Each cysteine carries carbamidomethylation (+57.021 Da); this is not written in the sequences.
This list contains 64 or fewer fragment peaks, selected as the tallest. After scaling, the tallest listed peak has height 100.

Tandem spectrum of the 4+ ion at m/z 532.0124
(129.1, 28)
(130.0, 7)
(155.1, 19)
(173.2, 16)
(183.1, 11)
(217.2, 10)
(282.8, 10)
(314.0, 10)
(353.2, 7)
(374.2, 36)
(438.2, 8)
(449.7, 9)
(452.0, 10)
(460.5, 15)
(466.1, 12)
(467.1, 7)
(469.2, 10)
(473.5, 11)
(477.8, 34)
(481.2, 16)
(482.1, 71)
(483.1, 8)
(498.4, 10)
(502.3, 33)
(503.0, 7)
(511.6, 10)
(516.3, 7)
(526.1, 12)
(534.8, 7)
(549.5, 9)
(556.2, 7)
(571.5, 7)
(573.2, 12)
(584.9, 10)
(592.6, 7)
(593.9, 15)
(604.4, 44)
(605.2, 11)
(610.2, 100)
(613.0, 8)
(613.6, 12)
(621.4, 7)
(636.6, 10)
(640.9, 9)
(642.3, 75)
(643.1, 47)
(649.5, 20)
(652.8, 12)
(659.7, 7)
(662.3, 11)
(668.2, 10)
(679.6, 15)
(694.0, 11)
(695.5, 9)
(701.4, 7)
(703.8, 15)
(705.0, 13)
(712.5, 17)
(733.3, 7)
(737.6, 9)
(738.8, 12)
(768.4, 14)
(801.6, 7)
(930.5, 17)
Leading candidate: EAPPEKSAEAGKGGDQAQQAR - very high
Calculated mass: 2124.0196 Da; Matched intensity: 35%; Cleavages seen: 11 of 20; Order taken from the database: E1-A2, P4-E5, A8-E9, A10-K12, G13-D15, Q19-R21
Explained peaks: 173.2 -> a2, 183.1 -> b2-H2O, 374.2 -> y3, 502.3 -> y4, 556.2 -> y5-NH3, 573.2 -> y5, 584.9 -> b18 3+ or y12-H2O 2+, 593.9 -> y12 2+, 610.2 -> y18 3+, 642.3 -> y19 3+, 694.0 -> y14 2+, 701.4 -> y6, 737.6 -> y15 2+, 801.6 -> y16 2+, 930.5 -> y9

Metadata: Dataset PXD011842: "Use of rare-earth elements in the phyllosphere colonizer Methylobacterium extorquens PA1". The biological material was derived from Methylorubrum extorquens PA1. The sample: strain: PA1; material: bacterial cells; setting: in planta (Arabidopsis thaliana phyllosphere). Digestion was done with trypsin. Spectra were acquired by HCD fragmentation; the instrument was Orbitrap Fusion. MS2 resolution: low (0.5 m/z tolerance).